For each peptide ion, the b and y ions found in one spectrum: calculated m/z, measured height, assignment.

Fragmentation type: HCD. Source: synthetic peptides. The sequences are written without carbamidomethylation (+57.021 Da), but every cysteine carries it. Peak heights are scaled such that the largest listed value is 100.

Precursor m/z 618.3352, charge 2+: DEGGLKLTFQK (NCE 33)
147.1128 100 y(1)
245.0768 48 b(2)
275.1714 23 y(2)
302.0983 6 b(3)
359.1198 30 b(4)
422.2398 22 y(3)
467.7896 7 y(8)^2
472.2038 10 b(5)
496.3004 63 y(9)^2
523.2875 22 y(4)
560.8217 35 y(10)^2
600.2988 22 b(6)
636.3715 28 y(5)
713.3828 28 b(7)
764.4665 37 y(6)
814.4305 23 b(8)
961.4989 23 b(9)
991.5935 38 y(9)
1089.5575 7 b(10)

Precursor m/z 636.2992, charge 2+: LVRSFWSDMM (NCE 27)
150.0583 25 y(1)
213.1598 3 b(2)
281.0988 21 y(2)
369.2609 5 b(3)
395.2239 5 b(6)^2
396.1258 2 y(3)
438.7400 2 b(7)^2
456.2929 2 b(4)
483.1578 2 y(4)
496.2534 26 b(8)^2
561.7737 4 b(9)^2
603.3613 10 b(5)
669.2371 2 y(5)
789.4406 21 b(6)
876.4727 13 b(7)
991.4996 100 b(8)
1059.4386 7 y(8)
1122.5400 32 b(9)
1158.5071 1 y(9)

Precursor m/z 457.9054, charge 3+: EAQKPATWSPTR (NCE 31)
175.1190 22 y(1)
187.1133 22 y(3)^2
201.0870 3 b(2)
230.6293 9 y(4)^2
276.1666 11 y(2)
323.6690 3 y(5)^2
329.1456 2 b(3)
363.6927 1 b(7)^2
373.2194 96 y(3)
460.2514 100 y(4)
500.2484 1 b(9)^2
522.2853 9 y(9)^2
554.2933 1 b(5)
586.3146 1 y(10)^2
621.8331 1 y(11)^2
625.3304 2 b(6)
646.3307 34 y(5)
726.3781 3 b(7)
747.3784 7 y(6)
818.4155 3 y(7)
912.4574 1 b(8)
915.4683 14 y(8)

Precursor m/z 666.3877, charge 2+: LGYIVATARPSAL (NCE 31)
132.1019 7 y(1)
171.1128 6 b(2)
203.1390 2 y(2)
290.1711 9 y(3)
334.1761 78 b(3)
387.2238 11 y(4)
447.2602 16 b(4)
543.3250 9 y(5)
546.3286 4 b(5)
614.3621 19 y(6)
617.3657 2 b(6)
715.4097 48 y(7)
718.4134 1 b(7)
786.4468 100 y(8)
885.5153 100 y(9)
945.5516 9 b(9)
998.5993 20 y(10)
1161.6626 2 y(11)
1218.6841 4 y(12)

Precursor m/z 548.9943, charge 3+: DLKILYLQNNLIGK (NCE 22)
147.1128 5 y(1)
204.1343 66 y(2)
229.1183 9 b(2)
272.6763 1 y(5)^2
292.1943 1 b(5)^2
317.2183 19 y(3)
329.6978 6 y(6)^2
357.2133 4 b(3)
373.7260 12 b(6)^2
393.7271 25 y(7)^2
430.2680 17 b(7)^2
450.2691 26 y(8)^2
470.2973 9 b(4)
494.2973 10 b(8)^2
531.8007 17 y(9)^2
544.3453 16 y(5)
551.3188 4 b(9)^2
583.3813 43 b(5)
588.3428 3 y(10)^2
608.3402 11 b(10)^2
658.3882 82 y(6)
664.8823 25 b(11)^2
708.9323 20 y(12)^2
721.4243 4 b(12)^2
746.4447 100 b(6)
749.9351 1 b(13)^2
765.4743 1 y(13)^2
786.4468 59 y(7)
859.5287 20 b(7)
899.5309 8 y(8)
987.5873 3 b(8)
1062.5942 1 y(9)
1101.6302 1 b(9)
1175.6783 1 y(10)
1215.6732 2 b(10)
1328.7573 3 b(11)

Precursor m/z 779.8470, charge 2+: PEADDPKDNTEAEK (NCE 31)
147.1128 12 y(1)
227.1026 32 b(2)
276.1554 10 y(2)
298.1397 14 b(3)
347.1925 15 y(3)
413.1667 18 b(4)
476.2351 3 y(4)
516.2538 18 y(9)^2
528.1936 76 b(5)
573.7673 2 y(10)^2
577.2828 3 y(5)
606.7544 3 b(11)^2
631.2808 2 y(11)^2
642.2729 6 b(12)^2
666.7993 32 y(12)^2
691.3257 11 y(6)
706.7943 5 b(13)^2
731.3206 15 y(13)^2
753.3414 3 b(7)
806.3527 11 y(7)
868.3683 6 b(8)
934.4476 4 y(8)
982.4113 3 b(9)
1031.5004 100 y(9)
1083.4589 2 b(10)
1146.5273 11 y(10)
1212.5015 5 b(11)
1261.5543 8 y(11)
1283.5386 5 b(12)
1332.5914 12 y(12)
1412.5812 3 b(13)
1461.6340 2 y(13)

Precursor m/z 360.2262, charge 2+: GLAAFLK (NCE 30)
147.1128 31 y(1)
171.1128 46 b(2)
242.1499 6 b(3)
260.1969 50 y(2)
275.1734 1 y(5)^2
313.1870 1 b(4)
331.7154 1 y(6)^2
407.2653 30 y(3)
478.3024 30 y(4)
549.3395 100 y(5)
662.4236 1 y(6)

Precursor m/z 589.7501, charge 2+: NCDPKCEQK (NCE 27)
147.1128 13 y(1)
275.0808 42 b(2)
275.1714 14 y(2)
390.1078 38 b(3)
395.1998 21 y(6)^2
404.2140 2 y(3)
452.7133 6 y(7)^2
487.1606 1 b(4)
516.6973 1 b(8)^2
532.7286 37 y(8)^2
564.2446 12 y(4)
615.2555 1 b(5)
692.3396 3 y(5)
775.2862 3 b(6)
789.3923 100 y(6)
1032.3873 9 b(8)
1064.4500 2 y(8)

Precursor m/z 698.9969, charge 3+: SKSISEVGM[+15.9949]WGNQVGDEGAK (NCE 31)
147.1128 10 y(1)
216.1343 24 b(2)
218.1499 4 y(2)
275.1714 19 y(3)
303.1663 6 b(3)
394.7111 3 b(8)^2
404.2140 27 y(4)
416.2504 10 b(4)
459.2198 2 y(9)^2
468.2288 2 b(9)^2
503.2824 4 b(5)
519.2409 10 y(5)
561.2684 1 b(10)^2
576.2624 100 y(6)
580.7702 9 y(11)^2
589.7792 5 b(11)^2
632.3250 11 b(6)
646.8006 4 b(12)^2
654.2879 5 y(12)^2
675.3308 70 y(7)
682.7986 2 y(13)^2
710.8299 7 b(13)^2
731.3934 21 b(7)
788.4149 16 b(8)
803.3893 18 y(8)
917.4323 35 y(9)
935.4503 20 b(9)
940.4282 3 y(18)^2
974.4537 40 y(10)
1121.5295 5 b(10)
1160.5331 19 y(11)
1178.5510 3 b(11)
1292.5940 2 b(12)
1364.5900 3 y(13)
1420.6526 2 b(13)

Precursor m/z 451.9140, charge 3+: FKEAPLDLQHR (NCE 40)
156.5926 4 y(2)^2
175.1190 95 y(1)
276.1707 13 b(2)
277.1639 3 y(4)^2
287.1552 10 b(5)^2
312.1779 51 y(2)
334.6774 5 y(5)^2
391.2194 11 y(6)^2
405.2133 15 b(3)
439.7458 43 y(7)^2
440.2365 74 y(3)
475.2643 7 y(8)^2
476.2504 24 b(4)
553.3205 76 y(4)
573.3031 9 b(5)
668.3475 100 y(5)
781.4315 42 y(6)
801.4141 4 b(7)
878.4843 30 y(7)
949.5214 7 y(8)
1078.5640 4 y(9)

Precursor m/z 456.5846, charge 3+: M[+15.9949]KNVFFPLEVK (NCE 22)
147.1128 1 y(1)
245.1281 1 b(4)^2
246.1812 3 y(2)
276.1376 1 b(2)
293.1840 37 y(5)^2
318.6623 10 b(5)^2
366.7182 10 y(6)^2
375.2238 2 y(3)
390.1806 1 b(3)
392.1965 7 b(6)^2
440.2524 1 y(7)^2
440.7229 1 b(7)^2
488.3079 6 y(4)
489.2490 15 b(4)
561.7863 1 b(9)^2
585.3607 100 y(5)
636.3174 48 b(5)
732.4291 29 y(6)
783.3858 10 b(6)
879.4974 2 y(7)

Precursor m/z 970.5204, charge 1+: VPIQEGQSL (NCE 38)
132.1019 7 y(1)
197.1284 100 b(2)
219.1339 11 y(2)
310.2125 28 b(3)
347.1925 2 y(3)
404.2140 1 y(4)
438.2711 53 b(4)
533.2566 2 y(5)
567.3137 17 b(5)
624.3351 6 b(6)
661.3151 3 y(6)
752.3937 3 b(7)
839.4258 1 b(8)
871.4520 3 y(8)